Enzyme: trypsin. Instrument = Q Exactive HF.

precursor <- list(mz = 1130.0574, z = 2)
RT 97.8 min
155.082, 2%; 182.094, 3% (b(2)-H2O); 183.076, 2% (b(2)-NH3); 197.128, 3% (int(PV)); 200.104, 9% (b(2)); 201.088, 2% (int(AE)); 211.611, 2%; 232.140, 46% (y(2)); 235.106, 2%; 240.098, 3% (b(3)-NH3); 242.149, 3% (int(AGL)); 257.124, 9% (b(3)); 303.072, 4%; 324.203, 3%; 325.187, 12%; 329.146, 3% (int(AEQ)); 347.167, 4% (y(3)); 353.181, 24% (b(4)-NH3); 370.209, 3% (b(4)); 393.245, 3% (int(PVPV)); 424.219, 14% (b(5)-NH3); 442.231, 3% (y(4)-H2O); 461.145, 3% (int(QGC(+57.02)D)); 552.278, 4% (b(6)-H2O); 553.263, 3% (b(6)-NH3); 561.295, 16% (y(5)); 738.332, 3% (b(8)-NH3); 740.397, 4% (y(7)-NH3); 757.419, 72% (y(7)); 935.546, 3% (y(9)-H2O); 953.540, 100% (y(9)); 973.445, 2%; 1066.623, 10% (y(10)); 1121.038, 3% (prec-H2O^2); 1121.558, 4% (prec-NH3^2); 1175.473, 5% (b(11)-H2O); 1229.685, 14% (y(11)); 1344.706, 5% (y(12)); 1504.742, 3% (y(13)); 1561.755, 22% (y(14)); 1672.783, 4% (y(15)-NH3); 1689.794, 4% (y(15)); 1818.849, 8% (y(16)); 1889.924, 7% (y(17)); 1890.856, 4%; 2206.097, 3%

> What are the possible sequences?
QAGLAEQGC(+57.02)DYIPVPVTIDGR
Conf.: almost certain

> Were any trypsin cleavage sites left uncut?
Missed cleavages: none.

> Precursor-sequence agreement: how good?
The m/z should be 1130.0573 in theory, so the error is +0.1 ppm.

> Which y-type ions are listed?
y2, y3, y5, y7, y9, y10, y11, y12, y13, y14, y15, y16 and y17.

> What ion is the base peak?
m/z 953.540 is labelled y(9), which refers to the last 9 residues (PVPVTIDGR), charge 1+.